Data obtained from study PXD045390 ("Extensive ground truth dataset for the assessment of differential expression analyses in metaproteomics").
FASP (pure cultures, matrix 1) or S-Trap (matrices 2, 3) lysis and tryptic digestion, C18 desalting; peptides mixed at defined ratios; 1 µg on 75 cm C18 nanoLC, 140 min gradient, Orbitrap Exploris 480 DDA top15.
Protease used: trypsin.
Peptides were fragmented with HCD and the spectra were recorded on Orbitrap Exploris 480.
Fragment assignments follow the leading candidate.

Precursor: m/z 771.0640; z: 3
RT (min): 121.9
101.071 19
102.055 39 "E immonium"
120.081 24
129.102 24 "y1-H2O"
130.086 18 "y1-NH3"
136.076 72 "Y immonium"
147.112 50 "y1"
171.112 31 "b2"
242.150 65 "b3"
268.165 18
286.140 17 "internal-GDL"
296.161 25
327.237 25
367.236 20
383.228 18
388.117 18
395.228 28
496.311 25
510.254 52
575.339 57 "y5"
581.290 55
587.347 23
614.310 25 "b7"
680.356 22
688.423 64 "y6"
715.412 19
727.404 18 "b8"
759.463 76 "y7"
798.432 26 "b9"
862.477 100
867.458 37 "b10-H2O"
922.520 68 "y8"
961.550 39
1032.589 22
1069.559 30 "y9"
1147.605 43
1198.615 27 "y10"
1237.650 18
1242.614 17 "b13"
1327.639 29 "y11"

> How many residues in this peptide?
22 residues long.

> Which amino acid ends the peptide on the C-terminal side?
Residue: lysine (K).

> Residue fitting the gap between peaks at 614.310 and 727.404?
Difference 113.094, in line with leucine or isoleucine (L/I) (residue mass 113.084).

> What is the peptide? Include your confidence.
IGAISGDLASVEEM(ox)YALSELVK
Match confidence: very strong, 99%
Close rivals: n/a

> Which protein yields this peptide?
NADH-quinone oxidoreductase (nqo3, Q1MIK8, Rhizobium johnstonii), residues 316 to 337; number of other genes with the same peptide: 4.

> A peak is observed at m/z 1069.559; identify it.
The peak at m/z 1069.559 belongs to y9, i.e. the last 9 residues (MYALSELVK), charge 1+.